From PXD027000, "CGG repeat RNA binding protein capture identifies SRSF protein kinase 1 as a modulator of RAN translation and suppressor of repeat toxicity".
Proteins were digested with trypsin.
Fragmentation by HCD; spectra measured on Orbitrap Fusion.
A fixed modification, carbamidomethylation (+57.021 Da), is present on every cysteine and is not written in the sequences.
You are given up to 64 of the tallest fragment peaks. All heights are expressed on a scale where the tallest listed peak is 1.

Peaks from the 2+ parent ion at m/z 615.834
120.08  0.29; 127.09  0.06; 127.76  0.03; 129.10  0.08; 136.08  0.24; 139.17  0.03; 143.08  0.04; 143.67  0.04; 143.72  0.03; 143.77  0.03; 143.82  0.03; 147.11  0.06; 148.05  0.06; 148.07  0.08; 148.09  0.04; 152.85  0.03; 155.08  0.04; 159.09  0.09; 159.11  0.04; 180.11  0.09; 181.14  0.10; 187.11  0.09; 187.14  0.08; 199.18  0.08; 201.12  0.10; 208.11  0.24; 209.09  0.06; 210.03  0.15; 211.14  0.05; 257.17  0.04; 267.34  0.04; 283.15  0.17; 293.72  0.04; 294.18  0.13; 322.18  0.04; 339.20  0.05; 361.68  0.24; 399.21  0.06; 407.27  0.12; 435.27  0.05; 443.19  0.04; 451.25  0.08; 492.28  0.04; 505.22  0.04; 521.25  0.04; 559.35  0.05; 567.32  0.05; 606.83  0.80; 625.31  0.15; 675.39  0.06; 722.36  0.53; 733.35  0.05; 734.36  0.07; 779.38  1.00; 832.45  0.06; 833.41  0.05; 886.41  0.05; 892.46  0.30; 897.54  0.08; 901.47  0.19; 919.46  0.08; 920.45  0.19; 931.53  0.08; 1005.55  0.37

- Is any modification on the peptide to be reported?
  Yes - a heavy SILAC label on R11.

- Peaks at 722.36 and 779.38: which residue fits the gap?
  Delta = 57.02; match: glycine (G) (residue mass 57.02).

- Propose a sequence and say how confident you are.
  QPLLGPPESMR[Label:13C(6)] (confidence 99%)

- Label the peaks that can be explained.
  {"y1": 181.14, "y3": 399.21, "y5": 625.31, "y6": 722.36, "y6^2": 361.68, "y7": 779.38, "y8": 892.46, "y9": 1005.55, "b3": 339.20, "b8": 832.45, "b2-H2O": 208.11, "b2-NH3": 209.09, "b3-NH3": 322.18, "b4-NH3": 435.27, "b5-NH3": 492.28, "b9-H2O": 901.47, "precursor-H2O^2": 606.83, "int(GP-CO)": 127.09, "int(GP)": 155.08, "int(PL)": 211.14}

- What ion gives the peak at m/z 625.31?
  For m/z 625.31, the assignment is y5: the last 5 residues (PESMR), charge 1+.

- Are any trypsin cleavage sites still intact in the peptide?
  No.